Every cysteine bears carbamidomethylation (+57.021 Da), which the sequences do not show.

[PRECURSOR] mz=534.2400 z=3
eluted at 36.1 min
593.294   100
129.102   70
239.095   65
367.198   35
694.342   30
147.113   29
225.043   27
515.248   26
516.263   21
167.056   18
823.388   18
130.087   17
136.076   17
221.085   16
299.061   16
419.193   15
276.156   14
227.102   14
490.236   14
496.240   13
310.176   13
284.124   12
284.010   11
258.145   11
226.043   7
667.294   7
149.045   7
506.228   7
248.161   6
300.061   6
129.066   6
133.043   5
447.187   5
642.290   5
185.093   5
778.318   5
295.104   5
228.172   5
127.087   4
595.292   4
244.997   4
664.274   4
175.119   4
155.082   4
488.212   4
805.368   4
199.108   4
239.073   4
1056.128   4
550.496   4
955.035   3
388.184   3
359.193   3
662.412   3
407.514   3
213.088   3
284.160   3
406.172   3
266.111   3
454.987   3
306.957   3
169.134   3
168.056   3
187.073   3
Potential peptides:
#1 VKM(ox)DCQETPEGYK | 0.99
Chemical formula: C66H105N17O25S2; Mass error: +4.5 ppm; Share of listed intensity explained: 49%; Bonds covered: 9 of 12; Organism: Homo sapiens; Precursor neutral mass: 1599.698 Da; Residues the ladder does not order: V1-K2, M3-D4, C5-Q6
Identified fragments:
m/z 129.102: y1-H2O
m/z 130.087: y1-NH3
m/z 133.043: C(cam) immonium
m/z 136.076: Y immonium
m/z 147.113: y1
m/z 228.172: b2
m/z 284.124: internal PEG
m/z 310.176: y2
m/z 367.198: y3
m/z 447.187: internal PEGY
m/z 490.236: b4
m/z 496.240: y4
m/z 593.294: y5
m/z 694.342: y6
m/z 778.318: b6
m/z 805.368: y7-H2O
m/z 823.388: y7

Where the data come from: The sample material stems from Homo sapiens. Sample details: strain: HEK293T; material: cells; method: Q Exactive, data-dependent MS/MS. Peptides were produced with trypsin as the protease. Acquired with HCD fragmentation.